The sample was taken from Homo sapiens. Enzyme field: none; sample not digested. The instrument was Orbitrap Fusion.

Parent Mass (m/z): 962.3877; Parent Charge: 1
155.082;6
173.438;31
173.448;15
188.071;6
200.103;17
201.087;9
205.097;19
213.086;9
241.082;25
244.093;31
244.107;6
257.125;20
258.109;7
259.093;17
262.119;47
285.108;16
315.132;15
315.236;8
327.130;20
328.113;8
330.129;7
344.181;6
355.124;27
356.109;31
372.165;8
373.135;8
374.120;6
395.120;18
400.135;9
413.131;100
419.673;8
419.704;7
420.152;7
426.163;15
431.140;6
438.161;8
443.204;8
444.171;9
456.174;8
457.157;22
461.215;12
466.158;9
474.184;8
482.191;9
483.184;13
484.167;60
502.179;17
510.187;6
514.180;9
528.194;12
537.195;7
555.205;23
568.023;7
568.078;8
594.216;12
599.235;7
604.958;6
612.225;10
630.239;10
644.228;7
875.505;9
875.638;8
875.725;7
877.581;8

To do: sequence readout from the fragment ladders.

The neutral mass is 961.380 Da for the 1+ precursor at m/z 962.3877.

For the y series, read from the C-terminus and start from water plus a proton (19.018):
y1 205.097: +186.079 = W
y2 262.119: +57.022 = G
y? 461.215: +199.096 = a gap that fits A + Q (order open)
From the last y ion to the whole peptide (MH+): 501.17 = a gap that this step does not resolve

The b series is read from the N-terminus and starts from a proton (1.007):
b2 259.093: +258.086 = maybe E + E
b3 374.120: +115.027 = D
b4 431.140: +57.020 = G
b5 502.179: +71.039 = A
b? 630.239: +128.060 = a gap that fits Q, or A + G (order open)
How far from the last b ion to MH+ minus water? 314.14 = a gap that fits Q + W (order open)

Given the precursor mass, the b ion at 630.239 and the y ion at 262.119 break bonds that are 71.04 apart: A

From these steps alone: [258.086 Da]DGA[128.060 Da]AGW.

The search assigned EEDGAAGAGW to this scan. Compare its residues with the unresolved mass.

- EE: calculated 258.085, observed 258.086
- AG: calculated 128.059, observed 128.060
Total: 961.378 Da calculated, 961.380 Da from the precursor.

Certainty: 99%
Marked peaks: {"200.103": "GAA internal", "205.097": "y1", "244.093": "DGA internal", "244.107": "y2-H2O", "257.125": "GAAG internal", "259.093": "b2", "262.119": "y2", "315.132": "DGAA internal", "372.165": "y4-H2O", "373.135": "EDGA internal", "374.120": "b3", "431.140": "b4", "461.215": "y5", "474.184": "a5", "484.167": "b5-H2O", "502.179": "b5", "555.205": "b6-H2O", "612.225": "b7-H2O", "630.239": "b7"}